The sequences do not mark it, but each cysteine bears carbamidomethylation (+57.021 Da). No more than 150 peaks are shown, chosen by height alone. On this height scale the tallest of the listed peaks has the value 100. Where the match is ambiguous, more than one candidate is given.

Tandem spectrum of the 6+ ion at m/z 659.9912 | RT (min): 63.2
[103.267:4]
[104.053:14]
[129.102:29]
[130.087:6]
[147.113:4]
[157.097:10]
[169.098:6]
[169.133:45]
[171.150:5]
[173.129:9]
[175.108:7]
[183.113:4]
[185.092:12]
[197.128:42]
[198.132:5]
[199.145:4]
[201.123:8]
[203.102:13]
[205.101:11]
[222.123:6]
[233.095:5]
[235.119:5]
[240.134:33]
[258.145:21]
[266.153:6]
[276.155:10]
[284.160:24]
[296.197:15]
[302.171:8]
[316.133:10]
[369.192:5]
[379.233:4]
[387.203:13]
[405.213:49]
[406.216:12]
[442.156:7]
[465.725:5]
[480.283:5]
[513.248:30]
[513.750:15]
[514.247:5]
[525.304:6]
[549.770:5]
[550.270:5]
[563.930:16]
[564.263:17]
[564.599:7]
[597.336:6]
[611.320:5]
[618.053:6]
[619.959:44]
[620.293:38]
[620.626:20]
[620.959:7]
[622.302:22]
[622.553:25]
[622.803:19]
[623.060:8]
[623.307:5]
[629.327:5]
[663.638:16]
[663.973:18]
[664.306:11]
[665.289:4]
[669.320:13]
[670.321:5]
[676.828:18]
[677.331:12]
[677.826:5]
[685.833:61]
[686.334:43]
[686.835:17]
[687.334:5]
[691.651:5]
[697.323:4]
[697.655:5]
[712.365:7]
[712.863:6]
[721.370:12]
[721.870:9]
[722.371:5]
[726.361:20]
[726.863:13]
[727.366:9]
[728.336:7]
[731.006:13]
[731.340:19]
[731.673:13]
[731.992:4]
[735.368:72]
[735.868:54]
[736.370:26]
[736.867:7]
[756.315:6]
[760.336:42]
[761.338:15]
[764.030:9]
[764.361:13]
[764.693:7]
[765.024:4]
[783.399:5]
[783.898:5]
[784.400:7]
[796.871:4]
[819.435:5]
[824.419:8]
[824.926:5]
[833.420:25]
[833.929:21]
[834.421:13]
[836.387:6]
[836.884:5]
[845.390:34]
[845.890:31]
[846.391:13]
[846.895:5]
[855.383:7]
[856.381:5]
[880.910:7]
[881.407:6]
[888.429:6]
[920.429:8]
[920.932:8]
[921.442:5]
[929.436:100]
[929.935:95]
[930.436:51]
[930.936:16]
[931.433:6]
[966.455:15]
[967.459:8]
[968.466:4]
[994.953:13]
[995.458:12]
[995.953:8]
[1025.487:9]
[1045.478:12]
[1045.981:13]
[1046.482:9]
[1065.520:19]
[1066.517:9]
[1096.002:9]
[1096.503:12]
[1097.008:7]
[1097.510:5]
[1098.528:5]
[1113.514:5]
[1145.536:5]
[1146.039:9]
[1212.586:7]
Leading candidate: EKFPLGEKPGGDDVPVVTTMPAPHSVEDHKPEEEEK
Confidence: confident, 99%
Alternatives: n/a
Calculated monoisotopic mass: 3953.8993 Da; Matched intensity: 83%
Fragment ions: {"104.053": "imm(M)", "129.102": "y1-H2O+", "130.087": "y1-NH3+", "147.113": "y1+", "169.098": "internal PA", "169.133": "internal VP-CO", "171.150": "internal VV-CO", "173.129": "internal VT-CO", "183.113": "internal VT-H2O", "197.128": "internal VP", "198.132": "internal VP iso1", "199.145": "internal VV", "201.123": "internal VT", "203.102": "y3++", "205.101": "internal TM-CO", "233.095": "internal TM", "235.119": "internal PH", "240.134": "b2-H2O+", "258.145": "b2+", "276.155": "y2+", "284.160": "internal VTT-H2O", "296.197": "internal VPV", "302.171": "internal VTT", "387.203": "b3-H2O+", "405.213": "b3+", "406.216": "b3+ iso1", "442.156": "internal PGGDD", "513.248": "y8++", "513.750": "y8++ iso1", "514.247": "y8++ iso2", "525.304": "internal PLGEK", "563.930": "y14+++", "564.263": "y14+++ iso1", "564.599": "y14+++ iso2", "597.336": "b5-H2O+", "619.959": "y16+++", "620.293": "y16+++ iso1", "620.626": "y16+++ iso2", "620.959": "y16+++ iso3", "663.638": "y17+++", "663.973": "y17+++ iso1", "664.306": "y17+++ iso2", "665.289": "internal PHSVED", "676.828": "b13-H2O++", "677.331": "b13-H2O++ iso1", "685.833": "b13++", "686.334": "b13++ iso1", "686.835": "b13++ iso2", "687.334": "b13++ iso3", "697.323": "y18+++", "697.655": "y18+++ iso1", "726.361": "b14-H2O++", "726.863": "b14-H2O++ iso1", "727.366": "b14-H2O++ iso2", "728.336": "y12++", "731.006": "y19+++", "731.340": "y19+++ iso1", "731.673": "y19+++ iso2", "735.368": "b14++", "735.868": "b14++ iso1", "736.370": "b14++ iso2", "736.867": "b14++ iso3", "760.336": "y6+", "761.338": "y6+ iso1", "764.030": "y20+++", "764.361": "y20+++ iso1", "764.693": "y20+++ iso2", "765.024": "y20+++ iso3", "783.399": "b7-H2O+", "783.898": "b15++", "784.400": "b15++ iso1", "796.871": "y13++", "824.419": "b16-H2O++", "824.926": "b16-H2O++ iso1", "833.420": "b16++", "833.929": "b16++ iso1", "836.387": "y14-H2O++", "836.884": "y14-H2O++ iso1", "845.390": "y14++", "845.890": "y14++ iso1", "846.391": "y14++ iso2", "846.895": "y14++ iso3", "880.910": "y15++", "881.407": "y15++ iso1", "888.429": "y7+", "920.429": "y16-H2O++", "920.932": "y16-H2O++ iso1", "921.442": "y16-H2O++ iso2", "929.436": "y16++", "929.935": "y16++ iso1", "930.436": "y16++ iso2", "930.936": "y16++ iso3", "994.953": "y17++", "995.458": "y17++ iso1", "995.953": "y17++ iso2", "1025.487": "y8+", "1045.478": "y18++", "1045.981": "y18++ iso1", "1046.482": "y18++ iso2", "1096.002": "y19++", "1096.503": "y19++ iso1", "1097.008": "y19++ iso2", "1097.510": "y19++ iso3", "1145.536": "y20++", "1146.039": "y20++ iso1"}

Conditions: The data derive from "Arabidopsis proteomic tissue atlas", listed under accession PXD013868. The sample derives from Arabidopsis thaliana. The sample was digested using trypsin. Recorded with HCD fragmentation (instrument: Q Exactive HF).